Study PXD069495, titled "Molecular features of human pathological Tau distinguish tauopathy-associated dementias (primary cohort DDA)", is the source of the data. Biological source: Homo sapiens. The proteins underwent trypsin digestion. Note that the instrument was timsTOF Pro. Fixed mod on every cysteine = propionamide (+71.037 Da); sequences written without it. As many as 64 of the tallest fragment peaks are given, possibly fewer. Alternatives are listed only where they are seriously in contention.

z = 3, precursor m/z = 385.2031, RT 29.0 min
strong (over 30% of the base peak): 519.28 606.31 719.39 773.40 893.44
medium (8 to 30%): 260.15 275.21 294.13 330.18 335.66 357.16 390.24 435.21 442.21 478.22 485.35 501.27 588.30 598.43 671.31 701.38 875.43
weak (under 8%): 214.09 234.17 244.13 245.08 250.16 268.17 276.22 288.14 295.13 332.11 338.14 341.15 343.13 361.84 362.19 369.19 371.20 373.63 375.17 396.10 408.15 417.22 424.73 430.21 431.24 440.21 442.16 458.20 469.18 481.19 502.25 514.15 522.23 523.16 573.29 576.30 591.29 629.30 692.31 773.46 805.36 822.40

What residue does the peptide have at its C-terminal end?
Lysine, written K.

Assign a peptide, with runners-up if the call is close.
LFCLSEDKK
Match confidence: very high, 99%

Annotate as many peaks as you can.
606.31	y5
719.39	y6
893.44	y7
519.28	y4
390.24	y3
260.15	y4 2+
275.21	y2
501.27	y4-H2O
435.21	b3
875.43	y7-H2O
701.38	y6-H2O
588.30	y5-H2O
244.13	internal DK
288.14	internal CL
245.08	internal ED
332.11	internal SED
375.17	internal CLS
502.25	y4-NH3

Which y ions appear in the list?
y2, y3, y4, y5, y6 and y7.